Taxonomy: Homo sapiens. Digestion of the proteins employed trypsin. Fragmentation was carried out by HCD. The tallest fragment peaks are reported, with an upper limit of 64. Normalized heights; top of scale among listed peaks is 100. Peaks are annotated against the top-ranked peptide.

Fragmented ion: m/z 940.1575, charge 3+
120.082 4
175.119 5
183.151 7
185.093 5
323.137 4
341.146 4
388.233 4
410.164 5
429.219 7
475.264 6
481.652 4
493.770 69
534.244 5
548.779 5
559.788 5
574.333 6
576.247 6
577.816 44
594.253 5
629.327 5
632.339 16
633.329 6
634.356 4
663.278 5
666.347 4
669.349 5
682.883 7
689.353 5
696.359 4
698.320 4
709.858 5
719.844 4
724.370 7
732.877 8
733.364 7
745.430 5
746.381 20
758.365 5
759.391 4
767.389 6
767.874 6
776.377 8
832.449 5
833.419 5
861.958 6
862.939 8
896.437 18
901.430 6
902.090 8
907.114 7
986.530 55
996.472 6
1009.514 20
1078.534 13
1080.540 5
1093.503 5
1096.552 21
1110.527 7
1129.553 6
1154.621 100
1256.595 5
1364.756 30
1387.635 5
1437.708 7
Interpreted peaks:
175.119: y1 +R
632.339: y6
745.430: y7 +L
832.449: y8 +S
986.530: y10 +PG
493.770: y10++
1154.621: y12 +PA
577.816: y12++
634.356: y13++ +L
1364.756: y14 +P
682.883: y14++
861.958: y18++
696.359: b6
767.389: b7 +A
896.437: b8 +E
1009.514: b9 +I
1096.552: b10 +S
548.779: b10++
776.377: b15++
1078.534: b10-H2O
767.874: b15-NH3++
185.093: internal SP
Candidate peptides:
  LQAHM(ox)VAEISPSSSPLPAPGSLTSTPAR (very likely)
Formula: C121H200N34O41S
Calculated mass: 2817.4331 Da
Precursor mass error: +6.2 ppm
Intensity explained: 65%
Bond coverage: 13 of 27
Source protein: SH3 and cysteine-rich domain-containing protein (STAC, Q99469)
Protein positions: 71-98
Organism: Homo sapiens
Neutral mass: 2817.451 Da
Order not fixed by the main ion series: L1-V6, P11-S14, P17-A18, P19-G20, T23-A27